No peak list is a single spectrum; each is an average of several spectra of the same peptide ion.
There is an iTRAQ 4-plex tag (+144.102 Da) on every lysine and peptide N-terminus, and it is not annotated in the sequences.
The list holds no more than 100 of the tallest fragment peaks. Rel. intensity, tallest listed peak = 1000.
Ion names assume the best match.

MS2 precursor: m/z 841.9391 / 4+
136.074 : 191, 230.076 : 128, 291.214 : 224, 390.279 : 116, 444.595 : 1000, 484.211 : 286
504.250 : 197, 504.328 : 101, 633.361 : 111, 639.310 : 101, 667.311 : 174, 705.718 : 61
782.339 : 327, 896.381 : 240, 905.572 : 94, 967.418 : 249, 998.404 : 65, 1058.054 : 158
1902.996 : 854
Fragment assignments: immonium Y at 136.07, int DN at 230.08, y_1 at 291.21, y_2 at 390.28, b_5 at 504.25, y_3 at 504.33, y_4 at 633.36, a_6 at 639.31, b_6 at 667.31, y_17 3+ at 705.72, b_7 at 782.34, b_8 at 896.38, y_5 at 905.57, b_9 at 967.42, y_17 2+ at 1058.05
Sequences that fit:
  GGSTGYDNAVALPAGGRGDEEELVKENVK - 90%
Modified residues: only the fixed ones
Formula: C135[13C]9H234N39[15N]3O50
Bonds covered: 11 of 28
From protein: Oxygen-evolving enhancer protein 1-1, chloroplastic (PSBO1, P23321)
Location: 248-276
Residues whose order the peaks leave open: G1-G5, V10-L12, P13-V24

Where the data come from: Species of origin: Arabidopsis thaliana. Fragmentation mode: HCD.